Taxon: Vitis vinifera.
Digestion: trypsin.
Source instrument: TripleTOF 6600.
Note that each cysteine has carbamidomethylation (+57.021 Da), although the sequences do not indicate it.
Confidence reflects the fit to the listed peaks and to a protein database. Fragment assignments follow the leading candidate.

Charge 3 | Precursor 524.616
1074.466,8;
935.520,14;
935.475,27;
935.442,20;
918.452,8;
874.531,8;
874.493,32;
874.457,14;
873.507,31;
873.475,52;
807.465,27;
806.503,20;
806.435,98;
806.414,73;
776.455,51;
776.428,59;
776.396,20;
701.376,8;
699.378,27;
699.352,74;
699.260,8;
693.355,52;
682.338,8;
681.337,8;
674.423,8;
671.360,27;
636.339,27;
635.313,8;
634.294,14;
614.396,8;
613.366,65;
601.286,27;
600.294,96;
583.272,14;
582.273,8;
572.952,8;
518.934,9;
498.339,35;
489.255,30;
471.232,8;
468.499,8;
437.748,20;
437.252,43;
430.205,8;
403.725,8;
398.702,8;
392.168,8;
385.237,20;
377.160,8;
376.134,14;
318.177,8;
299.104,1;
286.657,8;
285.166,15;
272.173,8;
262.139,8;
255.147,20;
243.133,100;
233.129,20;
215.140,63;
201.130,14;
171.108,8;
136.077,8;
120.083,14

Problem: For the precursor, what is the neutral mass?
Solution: The m/z less the proton mass (1.00728), all multiplied by 3, is 1570.826 Da.

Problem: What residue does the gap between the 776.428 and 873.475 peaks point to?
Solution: The observed gap, 97.047, agrees with the residue mass of proline (P), 97.053.

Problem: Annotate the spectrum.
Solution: y(2) +PR at 272.173; y(4) +LL at 498.339; y(5) +D at 613.366; y(6) +Y at 776.428; y(7) +P at 873.475; y(7)^2 at 437.252; b(2) +QR at 285.166; b(3) +W at 471.232; b(4) +E at 600.294; b(5) +V at 699.352; b(6)^2 +P at 398.702; b(8) +YD at 1074.466; y(2)-NH3 at 255.147; y(10)-H2O^2 at 635.313; b(4)-H2O at 582.273; b(4)-NH3 at 583.272; b(5)-H2O at 681.337; b(5)-NH3 at 682.338; a(5) at 671.360; p-NH3^3 at 518.934; internal PYDLLP at 699.378; imm(Y) at 136.077; y(7)^2 13C at 437.748; y(7) 13C at 874.493

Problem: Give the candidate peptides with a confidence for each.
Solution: QRWEVPYDLLPR - 0.99